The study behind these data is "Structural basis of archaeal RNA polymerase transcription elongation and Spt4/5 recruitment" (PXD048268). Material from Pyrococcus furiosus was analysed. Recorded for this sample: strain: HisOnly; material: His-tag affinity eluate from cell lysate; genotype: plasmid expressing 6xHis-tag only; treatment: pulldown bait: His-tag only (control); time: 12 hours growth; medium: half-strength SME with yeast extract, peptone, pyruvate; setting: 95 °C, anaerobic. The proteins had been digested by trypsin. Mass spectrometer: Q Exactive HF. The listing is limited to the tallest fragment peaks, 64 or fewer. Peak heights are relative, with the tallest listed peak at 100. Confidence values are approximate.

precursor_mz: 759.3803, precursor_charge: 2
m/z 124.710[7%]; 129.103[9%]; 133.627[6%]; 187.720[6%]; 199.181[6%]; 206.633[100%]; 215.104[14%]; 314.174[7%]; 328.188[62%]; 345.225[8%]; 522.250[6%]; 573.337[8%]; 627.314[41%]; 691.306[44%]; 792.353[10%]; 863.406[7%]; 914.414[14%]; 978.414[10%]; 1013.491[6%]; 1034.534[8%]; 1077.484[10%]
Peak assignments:
- 691.306: y7
- 792.353: y8
- 978.414: y10
- 1077.484: y11
- 215.104: b2
- 328.188: b3
- 129.103: y1-H2O
- 914.414: y10-CH4SO
- 1013.491: y11-CH4SO
Top hit: VDIIVDATPGGM(+15.99)GEK
Match confidence: 98%
PTMs: oxidation on M12; Monoisotopic mass: 1516.7443 Da; Precursor error: +1.1 ppm; Backbone bonds with an ion: 6 of 14; Species: Pyrococcus furiosus; Observed mass: 1516.746 Da; Stretches of unproven order: V1-D2, D6-A7, P9-K15